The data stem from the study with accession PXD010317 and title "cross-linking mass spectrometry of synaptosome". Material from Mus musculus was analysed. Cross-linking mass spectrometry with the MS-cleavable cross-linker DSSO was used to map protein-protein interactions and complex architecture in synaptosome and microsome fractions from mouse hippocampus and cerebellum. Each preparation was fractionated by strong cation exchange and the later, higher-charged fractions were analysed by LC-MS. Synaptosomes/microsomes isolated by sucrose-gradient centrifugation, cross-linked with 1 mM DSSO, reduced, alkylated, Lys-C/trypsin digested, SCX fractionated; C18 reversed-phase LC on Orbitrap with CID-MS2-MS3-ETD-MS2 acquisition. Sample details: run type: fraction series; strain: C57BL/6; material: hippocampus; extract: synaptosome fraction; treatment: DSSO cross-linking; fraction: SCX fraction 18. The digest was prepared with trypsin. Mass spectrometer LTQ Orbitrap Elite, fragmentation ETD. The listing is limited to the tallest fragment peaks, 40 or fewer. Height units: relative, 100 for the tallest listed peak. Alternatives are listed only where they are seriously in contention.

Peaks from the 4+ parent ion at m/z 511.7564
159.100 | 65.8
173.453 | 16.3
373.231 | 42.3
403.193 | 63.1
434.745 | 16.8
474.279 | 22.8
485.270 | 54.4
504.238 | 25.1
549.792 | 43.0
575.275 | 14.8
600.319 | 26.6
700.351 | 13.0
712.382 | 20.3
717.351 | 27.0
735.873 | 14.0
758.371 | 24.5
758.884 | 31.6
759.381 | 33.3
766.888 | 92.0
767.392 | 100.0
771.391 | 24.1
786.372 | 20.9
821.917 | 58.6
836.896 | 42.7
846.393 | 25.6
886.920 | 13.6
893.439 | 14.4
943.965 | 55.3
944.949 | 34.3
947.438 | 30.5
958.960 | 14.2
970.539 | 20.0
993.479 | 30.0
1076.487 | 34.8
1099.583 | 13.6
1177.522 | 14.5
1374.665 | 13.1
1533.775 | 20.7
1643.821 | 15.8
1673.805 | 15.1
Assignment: QQETAAAETETRTHTLTR
ID confidence: almost certain, 99%
Formula: C82H138N28O33; Theoretical neutral mass: 2042.9981 Da; Intensity explained: 65%; Bonds covered: 14 of 17; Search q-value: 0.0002; Protein's organism: Mus musculus; Order not shown by the fragments: Q1-E3, T13-H14
What each peak is:
159.100  z1
373.231  z3
403.193  c3
434.745  z7 2+
474.279  z4
485.270  z8 2+
504.238  c4
549.792  z9 2+
575.275  c5
600.319  z10 2+
700.351  z12 2+
712.382  z6
717.351  c7
735.873  z13 2+
771.391  z14 2+
786.372  c14 2+
821.917  z15 2+
836.896  c15 2+
846.393  c8
893.439  c16 2+
943.965  c17 2+
947.438  c9
970.539  z8+H
1076.487  c10
1099.583  z9+H
1177.522  c11
1643.821  z15+H